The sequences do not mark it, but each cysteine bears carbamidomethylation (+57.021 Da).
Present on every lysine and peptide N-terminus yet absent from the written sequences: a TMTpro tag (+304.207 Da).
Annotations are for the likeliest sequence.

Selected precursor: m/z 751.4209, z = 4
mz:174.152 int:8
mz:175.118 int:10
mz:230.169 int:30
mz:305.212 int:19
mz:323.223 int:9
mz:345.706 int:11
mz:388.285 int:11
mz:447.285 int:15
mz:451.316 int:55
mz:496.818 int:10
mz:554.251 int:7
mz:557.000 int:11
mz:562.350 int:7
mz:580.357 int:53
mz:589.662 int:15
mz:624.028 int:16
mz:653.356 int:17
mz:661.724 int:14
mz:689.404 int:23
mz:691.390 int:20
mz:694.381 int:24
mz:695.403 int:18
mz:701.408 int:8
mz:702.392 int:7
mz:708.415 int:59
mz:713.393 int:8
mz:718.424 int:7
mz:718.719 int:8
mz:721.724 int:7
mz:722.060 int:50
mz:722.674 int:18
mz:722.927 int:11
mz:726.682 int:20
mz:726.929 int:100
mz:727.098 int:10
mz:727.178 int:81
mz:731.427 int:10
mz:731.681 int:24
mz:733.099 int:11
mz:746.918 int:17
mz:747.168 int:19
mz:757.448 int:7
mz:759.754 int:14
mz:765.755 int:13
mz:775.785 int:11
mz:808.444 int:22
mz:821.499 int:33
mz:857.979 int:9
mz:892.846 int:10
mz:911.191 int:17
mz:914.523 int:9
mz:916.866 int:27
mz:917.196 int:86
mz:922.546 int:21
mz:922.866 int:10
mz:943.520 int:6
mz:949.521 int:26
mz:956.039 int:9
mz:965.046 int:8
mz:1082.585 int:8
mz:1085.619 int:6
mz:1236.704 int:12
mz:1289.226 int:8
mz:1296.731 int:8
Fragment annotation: 451.316 y1 | 580.357 y2 | 708.415 y3 | 821.499 y4 | 922.546 y5 | 1236.704 y8 | 589.662 b7³⁺ | 694.381 b10³⁺ | 765.755 b12³⁺ | 808.444 b13³⁺ | 562.350 y2-H2O | 691.390 y3-NH3 | 345.706 y3-H2O²⁺ | 447.285 b3-H3PO4²⁺ | 496.818 b4-H3PO4²⁺ | 1082.585 b11-H2O²⁺ | 726.929 precursor-H3PO4⁴⁺ | 746.918 precursor-H2O⁴⁺ | 747.168 precursor-NH3⁴⁺ | 305.212 whole tag | 727.178 precursor-H3PO4⁴⁺ M+1
First choice: S(+79.97)KSVKEDSNLTLQEK, probability 0.60 / SKS(+79.97)VKEDSNLTLQEK, probability 0.40
Same sequence; the site is what is uncertain.
Protein: Ras GTPase-activating-like protein IQGAP1 (IQGAP1, P46940); Residues: 1441-1455; Taxon: Homo sapiens

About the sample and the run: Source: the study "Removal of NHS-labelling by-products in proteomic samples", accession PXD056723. The study's record names Homo sapiens and Bos taurus. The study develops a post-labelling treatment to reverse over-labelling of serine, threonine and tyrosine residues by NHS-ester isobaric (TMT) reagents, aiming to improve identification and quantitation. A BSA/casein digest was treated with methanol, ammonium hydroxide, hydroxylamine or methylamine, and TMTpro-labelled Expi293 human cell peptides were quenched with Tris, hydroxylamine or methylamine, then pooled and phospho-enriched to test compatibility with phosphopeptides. The sample: strain: Expi293; material: cell line tryptic peptides; treatment: pooled quench conditions; extract: phosphopeptide enriched (Zr IMAC); pooled channels: Tris, hydroxylamine, methylamine quench. Protease for the digest: trypsin. The mass spectrometer used was Orbitrap Ascend, with HCD as the fragmentation method.